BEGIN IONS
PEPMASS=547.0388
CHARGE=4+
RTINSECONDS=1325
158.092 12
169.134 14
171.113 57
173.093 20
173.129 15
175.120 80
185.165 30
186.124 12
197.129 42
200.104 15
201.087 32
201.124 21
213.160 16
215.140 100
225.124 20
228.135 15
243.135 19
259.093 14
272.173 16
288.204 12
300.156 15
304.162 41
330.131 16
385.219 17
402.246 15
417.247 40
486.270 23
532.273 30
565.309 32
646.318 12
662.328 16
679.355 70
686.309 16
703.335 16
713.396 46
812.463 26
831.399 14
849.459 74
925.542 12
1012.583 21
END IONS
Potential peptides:
#1 VAEELVFKHVTTGAGNDLER (confidence 0.90)
Chemical formula: C95H153N27O32
Monoisotopic mass: 2184.1175 Da
Error: +3.9 ppm
Backbone bonds with an ion: 9 of 19
Order taken from the database: V1-A2, E4-T12, G13-A14
Explained peaks: {"y1 +R": 175.120, "y2 +E": 304.162, "y3 +L": 417.247, "y4 +D": 532.273, "y5 +N": 646.318, "y6 +G": 703.335, "y8 +GA": 831.399, "b2 +VA": 171.113, "b3 +E": 300.156, "y1-NH3": 158.092, "y6-NH3": 686.309, "AEE internal": 330.131}
Probably mixed in: EIGLNYNIR (2+, m/z 546.30): b2 243.135, y2 288.204, y3 402.246, y4 565.309, y5 679.355, y7 849.459

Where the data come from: Source species: Nitrospira moscoviensis. Sample details: strain: M-1; genome: NZ_CP011801.1; material: cells; medium: NOB mineral salts medium with nitrite; setting: membrane bioreactor, steady state; extract: membrane protein fraction (DDM solubilised). Proteolysis: trypsin. The data come from Q Exactive.